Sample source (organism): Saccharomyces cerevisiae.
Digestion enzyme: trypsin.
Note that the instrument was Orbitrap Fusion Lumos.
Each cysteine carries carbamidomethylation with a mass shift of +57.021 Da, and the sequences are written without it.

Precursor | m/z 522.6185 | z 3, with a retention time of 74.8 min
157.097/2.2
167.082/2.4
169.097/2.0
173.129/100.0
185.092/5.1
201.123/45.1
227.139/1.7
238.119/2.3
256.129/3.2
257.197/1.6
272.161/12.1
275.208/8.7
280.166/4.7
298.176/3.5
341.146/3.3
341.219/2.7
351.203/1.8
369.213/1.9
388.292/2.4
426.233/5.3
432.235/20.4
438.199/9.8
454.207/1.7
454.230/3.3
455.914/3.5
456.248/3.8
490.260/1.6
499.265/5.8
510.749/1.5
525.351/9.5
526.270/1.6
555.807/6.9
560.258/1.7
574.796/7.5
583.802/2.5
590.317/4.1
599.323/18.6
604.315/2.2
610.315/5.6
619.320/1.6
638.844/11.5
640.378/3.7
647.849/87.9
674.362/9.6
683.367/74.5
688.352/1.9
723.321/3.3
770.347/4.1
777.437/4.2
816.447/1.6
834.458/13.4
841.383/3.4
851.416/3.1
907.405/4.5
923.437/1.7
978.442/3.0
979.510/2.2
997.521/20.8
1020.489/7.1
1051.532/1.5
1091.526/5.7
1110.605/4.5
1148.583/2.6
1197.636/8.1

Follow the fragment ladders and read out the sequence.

At charge 3+, a precursor m/z of 522.6185 gives a neutral mass of 1564.834 Da.

Beginning at water plus a proton (19.018), read the y ions from the C-terminus:
y2 275.208: +256.190 = possibly K + K
y3 388.292: +113.084 = L/I
y4 525.351: +137.059 = H
y5 640.378: +115.027 = D
y6 777.437: +137.059 = H
y7 834.458: +57.021 = G
y8 997.521: +163.063 = Y
y9 1110.605: +113.084 = L/I
y10 1197.636: +87.031 = S
Gap between the last y ion and the whole peptide (MH+): 368.20 = an open gap

The b ions, taken from the N-terminus, build up from a proton (1.007):
b2 201.123: +200.116 = a gap, perhaps L/I + S, or T + V
b3 272.161: +71.038 = A
b4 369.213: +97.052 = P
b5 456.248: +87.035 = S

Together the steps give <gap 200.116>APSLYGHDHL<gap 256.190>, with each open stretch written as its mass. Any L could be I.

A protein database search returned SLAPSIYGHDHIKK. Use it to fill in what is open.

- SL: calculated 200.116, observed 200.116
- KK: calculated 256.190, observed 256.190
Peptide mass: 1564.836 Da (calculated).

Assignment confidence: 99%
Annotation:
ion	m/z
y_2	275.21
y_3	388.29
y_4	525.35
y_5	640.38
y_6	777.44
y_7	834.46
y_8	997.52
y_8^2	499.27
y_9	1110.61
y_9^2	555.81
y_10	1197.64
y_10^2	599.32
y_11^2	647.85
y_11^3	432.24
y_12^2	683.37
y_12^3	455.91
b_2	201.12
b_3	272.16
b_4	369.21
b_5	456.25
y_2-H2O	257.20
y_7-H2O	816.45
y_8-H2O	979.51
y_8-H2O^2	490.26
y_10-H2O^2	590.32
y_11-H2O^2	638.84
y_12-H2O^2	674.36
b_4-H2O	351.20
a_2	173.13
a_4	341.22
int(PS-CO)	157.10
int(PS-H2O)	167.08
int(AP)	169.10
int(PS)	185.09
int(APS-H2O)	238.12
int(APS)	256.13
int(PSI-H2O)	280.17
int(PSI)	298.18